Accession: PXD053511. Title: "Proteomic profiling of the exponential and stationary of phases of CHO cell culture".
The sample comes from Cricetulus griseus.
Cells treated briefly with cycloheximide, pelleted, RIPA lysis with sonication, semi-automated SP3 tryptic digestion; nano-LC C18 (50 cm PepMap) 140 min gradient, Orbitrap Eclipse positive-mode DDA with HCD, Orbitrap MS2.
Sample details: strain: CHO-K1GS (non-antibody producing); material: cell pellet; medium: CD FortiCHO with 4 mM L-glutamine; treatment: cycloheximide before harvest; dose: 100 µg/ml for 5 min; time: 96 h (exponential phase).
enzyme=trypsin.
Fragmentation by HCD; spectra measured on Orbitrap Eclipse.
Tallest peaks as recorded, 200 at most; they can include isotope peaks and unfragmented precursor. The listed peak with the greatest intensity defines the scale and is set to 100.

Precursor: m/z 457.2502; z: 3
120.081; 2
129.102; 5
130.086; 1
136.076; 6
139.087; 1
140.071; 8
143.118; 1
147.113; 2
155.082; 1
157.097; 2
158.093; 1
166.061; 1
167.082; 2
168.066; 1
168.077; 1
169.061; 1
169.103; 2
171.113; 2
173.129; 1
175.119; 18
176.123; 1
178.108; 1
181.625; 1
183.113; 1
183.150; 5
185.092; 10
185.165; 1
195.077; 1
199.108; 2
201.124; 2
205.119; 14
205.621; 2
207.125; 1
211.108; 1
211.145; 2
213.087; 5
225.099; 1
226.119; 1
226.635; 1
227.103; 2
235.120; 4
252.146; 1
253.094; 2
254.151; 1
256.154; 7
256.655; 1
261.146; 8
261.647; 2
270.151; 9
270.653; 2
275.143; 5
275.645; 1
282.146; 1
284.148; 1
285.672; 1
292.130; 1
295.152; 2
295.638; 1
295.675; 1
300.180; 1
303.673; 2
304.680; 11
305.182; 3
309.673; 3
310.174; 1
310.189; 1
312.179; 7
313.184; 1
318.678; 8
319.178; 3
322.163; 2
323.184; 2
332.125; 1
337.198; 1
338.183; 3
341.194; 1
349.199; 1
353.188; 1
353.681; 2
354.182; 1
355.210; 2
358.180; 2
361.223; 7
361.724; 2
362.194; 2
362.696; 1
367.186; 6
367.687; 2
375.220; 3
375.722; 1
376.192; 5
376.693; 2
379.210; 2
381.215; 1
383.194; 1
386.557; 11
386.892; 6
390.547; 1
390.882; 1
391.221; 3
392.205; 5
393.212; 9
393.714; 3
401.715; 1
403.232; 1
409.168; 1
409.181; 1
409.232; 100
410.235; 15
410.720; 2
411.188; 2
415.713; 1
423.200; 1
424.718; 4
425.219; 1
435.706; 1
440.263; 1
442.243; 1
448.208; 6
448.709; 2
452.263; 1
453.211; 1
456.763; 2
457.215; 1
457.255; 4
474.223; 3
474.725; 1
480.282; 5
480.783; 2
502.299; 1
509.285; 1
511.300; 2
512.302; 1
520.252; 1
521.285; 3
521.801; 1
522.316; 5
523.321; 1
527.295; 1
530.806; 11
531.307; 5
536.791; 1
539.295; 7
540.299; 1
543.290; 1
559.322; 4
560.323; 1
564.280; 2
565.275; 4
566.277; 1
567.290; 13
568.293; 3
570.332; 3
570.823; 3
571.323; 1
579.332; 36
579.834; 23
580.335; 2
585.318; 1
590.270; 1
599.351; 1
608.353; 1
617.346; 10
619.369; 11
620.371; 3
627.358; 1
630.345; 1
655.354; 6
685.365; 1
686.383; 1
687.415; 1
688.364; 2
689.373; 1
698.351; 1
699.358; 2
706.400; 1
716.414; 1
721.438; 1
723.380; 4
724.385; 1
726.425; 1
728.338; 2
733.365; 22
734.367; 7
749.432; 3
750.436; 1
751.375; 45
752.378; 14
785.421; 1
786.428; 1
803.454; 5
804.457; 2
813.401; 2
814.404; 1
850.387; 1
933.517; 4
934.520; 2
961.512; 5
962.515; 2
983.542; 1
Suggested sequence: (-17.03)-QTPTRPSPLPHR
Certainty: 99%
Modified residues: cyclisation to pyroglutamate on the N-terminus; Formula: C60H96N20O17; Calculated mass: 1368.7262 Da; Precursor error: +1.9 ppm; Bonds covered: 10 of 11; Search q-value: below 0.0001; Source protein: KH domain-containing, RNA-binding, signal transduction-associated protein 1 (Khdrbs1, G3H953); Species: Cricetulus griseus
Marked peaks:
| m/z | ion |
|---|---|
| 175.119 | y1 |
| 312.179 | y2 |
| 409.232 | y3 |
| 205.119 | y3++ |
| 522.316 | y4 |
| 619.369 | y5 |
| 310.189 | y5++ |
| 706.400 | y6 |
| 803.454 | y7 |
| 480.282 | y8++ |
| 530.806 | y9++ |
| 579.332 | y10++ |
| 386.557 | y10+++ |
| 213.087 | b2 |
| 411.188 | b4 |
| 567.290 | b5 |
| 284.148 | b5++ |
| 751.375 | b7 |
| 376.192 | b7++ |
| 424.718 | b8++ |
| 961.512 | b9 |
| 158.093 | y1-NH3 |
| 295.152 | y2-NH3 |
| 391.221 | y3-H2O |
| 392.205 | y3-NH3 |
| 521.801 | y9-H2O++ |
| 570.332 | y10-H2O++ |
| 570.823 | y10-NH3++ |
| 195.077 | b2-H2O |
| 292.130 | b3-H2O |
| 275.143 | b5-H2O++ |
| 733.365 | b7-H2O |
| 367.186 | b7-H2O++ |
| 415.713 | b8-H2O++ |
| 185.092 | a2 |
| 282.146 | a3 |
| 383.194 | a4 |
| 539.295 | a5 |
| 723.380 | a7 |
| 933.517 | a9 |
| 171.113 | internal TP-CO |
| 183.150 | internal PL-CO |
| 199.108 | internal TP |
| 207.125 | internal PH-CO |
| 211.145 | internal PL |
| 235.120 | internal PH |
| 323.184 | internal RPS-H2O |
| 337.198 | internal PTR-H2O |
| 341.194 | internal RPS |
| 355.210 | internal PTR |
| 442.243 | internal TRPS |
| 452.263 | internal PTRP |
| 176.123 | y1 M+1 |
| 205.621 | y3++ M+1 |
| 275.645 | b5-H2O++ M+1 |
| 313.184 | y2 M+1 |
| 367.687 | b7-H2O++ M+1 |
| 376.693 | b7++ M+1 |
| 386.892 | y10+++ M+1 |
| 410.235 | y3 M+1 |
| 425.219 | b8++ M+1 |
| 480.783 | y8++ M+1 |
| 523.321 | y4 M+1 |
| 531.307 | y9++ M+1 |
| 540.299 | a5 M+1 |
| 568.293 | b5 M+1 |
| 571.323 | y10-NH3++ M+1 |
| 579.834 | y10++ M+1 |
| 580.335 | y10++ M+2 |
| 620.371 | y5 M+1 |
| 724.385 | a7 M+1 |
| 734.367 | b7-H2O M+1 |
| 752.378 | b7 M+1 |
| 804.457 | y7 M+1 |
| 934.520 | a9 M+1 |
| 962.515 | b9 M+1 |